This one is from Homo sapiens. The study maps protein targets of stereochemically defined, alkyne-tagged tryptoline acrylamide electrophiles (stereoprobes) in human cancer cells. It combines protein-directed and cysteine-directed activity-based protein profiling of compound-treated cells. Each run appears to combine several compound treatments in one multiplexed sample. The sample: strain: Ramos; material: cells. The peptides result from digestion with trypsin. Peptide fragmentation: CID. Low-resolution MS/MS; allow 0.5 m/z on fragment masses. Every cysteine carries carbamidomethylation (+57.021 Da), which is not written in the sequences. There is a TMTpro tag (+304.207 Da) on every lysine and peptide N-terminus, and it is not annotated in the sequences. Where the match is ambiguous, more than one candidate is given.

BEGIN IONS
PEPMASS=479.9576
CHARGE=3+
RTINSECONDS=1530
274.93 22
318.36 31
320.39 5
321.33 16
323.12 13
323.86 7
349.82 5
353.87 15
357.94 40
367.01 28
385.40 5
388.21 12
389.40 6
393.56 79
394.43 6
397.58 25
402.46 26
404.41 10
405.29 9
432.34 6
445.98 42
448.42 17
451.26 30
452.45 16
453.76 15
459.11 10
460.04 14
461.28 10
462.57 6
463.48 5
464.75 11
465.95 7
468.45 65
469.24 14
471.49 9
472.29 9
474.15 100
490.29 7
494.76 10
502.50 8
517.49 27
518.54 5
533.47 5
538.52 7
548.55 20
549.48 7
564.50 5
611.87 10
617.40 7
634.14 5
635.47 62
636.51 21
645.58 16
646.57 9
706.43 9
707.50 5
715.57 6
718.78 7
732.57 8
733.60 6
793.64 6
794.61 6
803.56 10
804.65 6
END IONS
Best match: LQGEAPSK
Probability correct: 0.50
Alternative assignments: LEAGGASPK [0.10]; DSQAALPK [0.05]
Annotation, taking the likeliest candidate: 318.36 y3(2+); 353.87 y4(2+); 357.94 b4-18(2+); 367.01 b4(2+); 393.56 b5-18(2+); 402.46 b5(2+); 451.26 y1; 474.15 p-18(3+); 538.52 y2; 617.40 y3-18; 635.47 y3; 636.51 y3 iso1; 706.43 y4; 707.50 y4 iso1; 732.57 b4; 803.56 b5; 804.65 b5 iso1